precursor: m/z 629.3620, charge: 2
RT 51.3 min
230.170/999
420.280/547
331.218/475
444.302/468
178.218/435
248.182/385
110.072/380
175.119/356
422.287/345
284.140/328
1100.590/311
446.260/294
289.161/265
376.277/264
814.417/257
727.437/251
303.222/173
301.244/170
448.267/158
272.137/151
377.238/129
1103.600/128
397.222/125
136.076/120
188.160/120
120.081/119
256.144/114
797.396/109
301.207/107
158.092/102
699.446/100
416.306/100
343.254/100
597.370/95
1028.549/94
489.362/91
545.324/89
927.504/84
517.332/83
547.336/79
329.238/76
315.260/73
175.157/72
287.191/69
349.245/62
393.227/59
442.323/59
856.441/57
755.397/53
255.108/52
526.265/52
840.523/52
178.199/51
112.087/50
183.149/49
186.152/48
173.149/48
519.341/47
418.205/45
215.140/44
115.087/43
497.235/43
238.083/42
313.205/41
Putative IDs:
- [TMT6plex]-TIPWLENR | 0.99
Modified residues: a TMT 6/10/11-plex tag on the N-terminus | Molecular formula: C55[13C]4H93N14[15N]O15 | Bond coverage: 6 of 7 | Neutral mass: 1256.709 Da
Fragment annotation: {"intact tag": 230.170, "b1": 331.218, "b2": 444.302, "y1": 175.119, "y2": 289.161, "y6": 814.417, "b4": 727.437, "a1": 303.222, "y2-NH3": 272.137, "internal-IPW": 397.222, "y6-NH3": 797.396, "y1-NH3": 158.092, "a2": 416.306, "y7": 927.504, "internal-PWLE": 526.265, "b5": 840.523, "Imm-R-NH3": 112.087, "y3": 418.205}

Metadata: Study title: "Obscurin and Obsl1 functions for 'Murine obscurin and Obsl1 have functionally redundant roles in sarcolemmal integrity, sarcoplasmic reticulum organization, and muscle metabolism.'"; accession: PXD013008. Organism of origin: Mus musculus. Experimental condition: run type: fraction series; material: soleus muscle. Protease: trypsin. Setup: LTQ Orbitrap Elite, HCD.